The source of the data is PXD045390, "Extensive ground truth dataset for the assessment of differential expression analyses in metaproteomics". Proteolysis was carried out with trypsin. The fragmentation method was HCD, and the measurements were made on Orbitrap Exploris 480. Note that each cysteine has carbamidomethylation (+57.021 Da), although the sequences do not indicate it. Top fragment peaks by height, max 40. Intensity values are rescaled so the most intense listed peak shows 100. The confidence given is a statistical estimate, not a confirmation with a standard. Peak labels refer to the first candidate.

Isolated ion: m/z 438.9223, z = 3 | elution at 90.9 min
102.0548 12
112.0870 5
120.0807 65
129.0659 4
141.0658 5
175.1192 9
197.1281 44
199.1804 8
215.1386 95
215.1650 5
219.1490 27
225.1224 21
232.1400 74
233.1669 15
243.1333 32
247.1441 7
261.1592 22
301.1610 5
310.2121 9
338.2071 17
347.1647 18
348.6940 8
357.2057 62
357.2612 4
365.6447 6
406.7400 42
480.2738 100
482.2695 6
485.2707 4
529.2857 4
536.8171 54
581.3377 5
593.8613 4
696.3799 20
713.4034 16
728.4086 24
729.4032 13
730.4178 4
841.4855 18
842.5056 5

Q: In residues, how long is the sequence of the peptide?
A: 11 residues.

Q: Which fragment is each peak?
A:
* 175.1192 = y1+ +R
* 232.1400 = y2+ +G
* 347.1647 = y3+ +D
* 713.4034 = y6+ +PLR
* 357.2057 = y6++
* 406.7400 = y7++ +V
* 480.2738 = y8++ +F
* 536.8171 = y9++ +I
* 243.1333 = b2+ +EL
* 696.3799 = y6-NH3+
* 348.6940 = y6-NH3++
* 225.1224 = b2-H2O+
* 338.2071 = b3-H2O+
* 485.2707 = b4-H2O+
* 102.0548 = a1+
* 215.1386 = a2+
* 197.1281 = int VP
* 219.1490 = int FV-CO
* 247.1441 = int FV
* 261.1592 = int IF
* 310.2121 = int VPL
* 482.2695 = int PLRD
* 112.0870 = Imm-R-NH3
* 120.0807 = Imm-F

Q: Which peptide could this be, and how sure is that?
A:
- ELIFVPLRDGR - almost certain

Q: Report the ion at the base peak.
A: The ion at m/z 480.2738 is y8++, corresponding to the last 8 residues (FVPLRDGR), charge 2+.